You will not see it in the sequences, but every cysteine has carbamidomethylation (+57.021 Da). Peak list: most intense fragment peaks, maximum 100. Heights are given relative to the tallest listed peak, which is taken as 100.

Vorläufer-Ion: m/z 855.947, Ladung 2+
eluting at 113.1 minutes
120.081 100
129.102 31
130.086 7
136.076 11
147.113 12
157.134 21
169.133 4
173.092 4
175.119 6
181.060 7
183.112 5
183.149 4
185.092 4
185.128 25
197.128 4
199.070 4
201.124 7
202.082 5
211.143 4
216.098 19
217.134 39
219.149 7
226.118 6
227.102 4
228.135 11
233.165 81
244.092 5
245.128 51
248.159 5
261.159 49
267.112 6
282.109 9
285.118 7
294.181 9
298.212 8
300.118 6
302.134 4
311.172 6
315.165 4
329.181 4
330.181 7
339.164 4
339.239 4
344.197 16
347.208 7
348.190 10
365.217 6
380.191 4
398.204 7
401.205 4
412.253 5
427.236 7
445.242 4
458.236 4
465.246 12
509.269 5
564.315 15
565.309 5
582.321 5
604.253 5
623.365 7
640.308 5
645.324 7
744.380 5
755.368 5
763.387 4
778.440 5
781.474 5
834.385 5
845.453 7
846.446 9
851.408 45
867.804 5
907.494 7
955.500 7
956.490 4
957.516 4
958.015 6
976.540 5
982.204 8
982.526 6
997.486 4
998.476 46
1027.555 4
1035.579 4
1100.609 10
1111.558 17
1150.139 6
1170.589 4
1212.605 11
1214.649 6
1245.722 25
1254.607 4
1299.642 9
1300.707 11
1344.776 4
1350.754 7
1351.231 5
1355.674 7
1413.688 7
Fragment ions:
y1	147.113
y2	248.159
y4	509.269
y5	640.308
y7	851.408
y8	998.476
y9	1111.558
y10	1212.605
y11	1299.642
y12	1413.688
b2	185.128
b3	298.212
b4	412.253
y1-H2O	129.102
y1-NH3	130.086
y7-NH3	834.385
y13-NH3^2	755.368
b6-H2O	582.321
a2	157.134
internal-INS	315.165
internal-PNMNF	604.253
F immonium	120.081
Potential peptides:
1) AIINSTIFPNMNFTK [99%]
Matched intensity: 35% | Bond coverage: 11 of 14 | Protein's organism: Nematostella vectensis | Observed mass: 1709.879 Da

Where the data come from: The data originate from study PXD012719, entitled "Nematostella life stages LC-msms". Derived from Nematostella vectensis. Protease used: trypsin. Recorded with HCD fragmentation (instrument: Q Exactive).